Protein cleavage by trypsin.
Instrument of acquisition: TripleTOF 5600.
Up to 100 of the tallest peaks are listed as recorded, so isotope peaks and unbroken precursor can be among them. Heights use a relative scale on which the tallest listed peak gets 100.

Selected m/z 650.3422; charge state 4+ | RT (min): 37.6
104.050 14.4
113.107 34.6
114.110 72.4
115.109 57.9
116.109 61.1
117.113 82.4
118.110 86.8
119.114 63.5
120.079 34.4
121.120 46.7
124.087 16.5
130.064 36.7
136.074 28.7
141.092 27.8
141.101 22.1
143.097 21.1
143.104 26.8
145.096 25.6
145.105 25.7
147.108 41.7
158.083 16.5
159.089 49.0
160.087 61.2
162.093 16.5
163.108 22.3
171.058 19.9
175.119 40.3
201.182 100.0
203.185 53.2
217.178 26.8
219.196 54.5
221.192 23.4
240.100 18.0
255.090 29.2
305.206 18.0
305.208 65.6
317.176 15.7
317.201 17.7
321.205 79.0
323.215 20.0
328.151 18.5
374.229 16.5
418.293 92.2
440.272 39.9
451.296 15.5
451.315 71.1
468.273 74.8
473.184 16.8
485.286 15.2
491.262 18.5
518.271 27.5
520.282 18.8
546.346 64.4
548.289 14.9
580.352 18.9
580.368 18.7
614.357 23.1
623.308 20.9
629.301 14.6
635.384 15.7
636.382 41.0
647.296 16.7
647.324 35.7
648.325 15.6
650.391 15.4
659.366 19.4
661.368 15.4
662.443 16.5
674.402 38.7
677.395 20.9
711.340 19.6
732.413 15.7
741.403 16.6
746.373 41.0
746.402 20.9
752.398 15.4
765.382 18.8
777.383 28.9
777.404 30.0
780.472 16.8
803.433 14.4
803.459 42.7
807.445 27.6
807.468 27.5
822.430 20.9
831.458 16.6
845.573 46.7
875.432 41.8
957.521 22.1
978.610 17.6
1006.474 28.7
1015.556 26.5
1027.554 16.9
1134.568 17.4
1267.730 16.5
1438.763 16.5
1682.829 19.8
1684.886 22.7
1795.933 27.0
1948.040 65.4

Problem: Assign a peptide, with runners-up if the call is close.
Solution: [+304.2054]-LQQELEDK[+304.2054]MEVEQQSR
Estimated probability: 0.99
Also possible: none found

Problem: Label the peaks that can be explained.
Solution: b1 (418.293), reporter (118.110), reporter (117.113), reporter (114.110), b2 (546.346), reporter (119.114), reporter (116.109), reporter (115.109), reporter (121.120), b4 (803.459), y7 (875.432), y6 (746.373), y1 (175.119), b3 (674.402), y5 (647.324), reporter (113.107), y10 2+ (777.404), y8 (1006.474), y4 (518.271), y12 (1795.933), y11 (1682.829), b6-H2O (1027.554), y9 (1438.763), y5 isotope (648.325), y5-H2O (629.301), M immonium (104.050)

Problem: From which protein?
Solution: Unconventional myosin-XVIIIa (Myo18a, Q9JMH9), residues 1385 to 1400.